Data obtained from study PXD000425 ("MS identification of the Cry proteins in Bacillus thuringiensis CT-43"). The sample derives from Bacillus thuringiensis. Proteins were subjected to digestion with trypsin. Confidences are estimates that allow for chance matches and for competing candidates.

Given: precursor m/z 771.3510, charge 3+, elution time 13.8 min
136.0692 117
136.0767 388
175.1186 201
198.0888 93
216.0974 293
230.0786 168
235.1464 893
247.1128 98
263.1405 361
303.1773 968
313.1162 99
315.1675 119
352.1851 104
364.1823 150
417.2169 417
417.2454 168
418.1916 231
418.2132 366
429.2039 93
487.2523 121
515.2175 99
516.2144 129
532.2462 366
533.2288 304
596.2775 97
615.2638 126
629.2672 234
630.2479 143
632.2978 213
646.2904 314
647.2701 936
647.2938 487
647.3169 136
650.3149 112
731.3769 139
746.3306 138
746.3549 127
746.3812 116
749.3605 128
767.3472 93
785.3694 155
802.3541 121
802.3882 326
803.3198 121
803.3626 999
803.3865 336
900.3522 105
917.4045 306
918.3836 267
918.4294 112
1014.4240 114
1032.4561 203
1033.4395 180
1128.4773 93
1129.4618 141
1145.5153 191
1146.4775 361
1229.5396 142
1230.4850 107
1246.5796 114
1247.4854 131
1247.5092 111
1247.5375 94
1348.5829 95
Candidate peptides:
  VYTATNVNTTTNNDGVDDNGAR - 0.99
Modifications: none | Chemical formula: C92H146N30O40 | Calculated mass: 2311.0313 Da | Explained intensity: 61% | Protein match: Crystaline entomocidal protoxin (Cry2Ab, A0A384R733) | Position in protein: 565-586 | Protein's organism: Bacillus thuringiensis | Neutral mass: 2311.031 Da | Stretches of unproven order: V1-Y2, A4-N6, V7-T9, G20-A21
Fragment ions:
* 136.0767 = Imm-Y
* 175.1186 = y1
* 198.0888 = int(TN-H2O)
* 216.0974 = int(TN)
* 230.0786 = int(ND)
* 235.1464 = a2
* 263.1405 = b2
* 303.1773 = y3
* 315.1675 = int(TNV)
* 364.1823 = b3
* 417.2169 = y4
* 418.1916 = int(NTTT)
* 515.2175 = y5-NH3
* 532.2462 = y5
* 615.2638 = y12-H2O++
* 629.2672 = y6-H2O
* 630.2479 = y6-NH3
* 632.2978 = b6-H2O
* 647.2701 = y6
* 650.3149 = b6
* 731.3769 = b7-H2O
* 746.3306 = y7
* 803.3626 = y8
* 918.3836 = y9
* 1014.4240 = y10-H2O
* 1128.4773 = y11-H2O
* 1129.4618 = y11-NH3
* 1146.4775 = y11
* 1230.4850 = y12-NH3
* 1247.5375 = y12
* 1348.5829 = y13